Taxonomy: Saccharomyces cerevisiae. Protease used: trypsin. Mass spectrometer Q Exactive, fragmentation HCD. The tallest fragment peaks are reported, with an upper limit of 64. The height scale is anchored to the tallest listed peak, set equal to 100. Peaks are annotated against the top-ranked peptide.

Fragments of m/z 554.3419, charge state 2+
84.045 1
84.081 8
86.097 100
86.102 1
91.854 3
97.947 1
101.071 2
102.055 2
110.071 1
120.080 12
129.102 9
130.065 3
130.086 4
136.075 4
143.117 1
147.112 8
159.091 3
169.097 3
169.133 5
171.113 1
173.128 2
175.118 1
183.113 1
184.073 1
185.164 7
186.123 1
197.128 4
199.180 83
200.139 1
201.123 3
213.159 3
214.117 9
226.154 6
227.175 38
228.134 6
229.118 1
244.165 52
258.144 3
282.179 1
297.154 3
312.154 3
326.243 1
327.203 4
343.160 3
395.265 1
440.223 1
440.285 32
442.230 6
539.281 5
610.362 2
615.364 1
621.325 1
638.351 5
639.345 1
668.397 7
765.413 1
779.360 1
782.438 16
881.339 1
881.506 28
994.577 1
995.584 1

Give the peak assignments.
84.081: imm(K-NH3) | 86.097: imm(L/I) | 129.102: y1-H2O | 130.086: y1-NH3 | 147.112: y1 | 169.133: int(PV-CO) | 185.164: int(IV-CO) | 186.123: int(VN-CO) | 197.128: int(PV) | 199.180: a2 | 200.139: int(NL-CO) | 201.123: int(LD-CO) | 213.159: int(IV) | 214.117: int(VN) | 226.154: y2-H2O | 227.175: b2 | 228.134: int(NL) | 229.118: int(LD) | 244.165: y2 | 312.154: int(DPV) | 326.243: b3 | 327.203: int(IVN) | 343.160: int(NLD) | 440.285: b4 | 442.230: int(VNLD) | 668.397: b6 | 765.413: y7-NH3 | 782.438: y7 | 881.506: y8

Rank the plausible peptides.
1) LIVNLDPVPK (confidence 99%)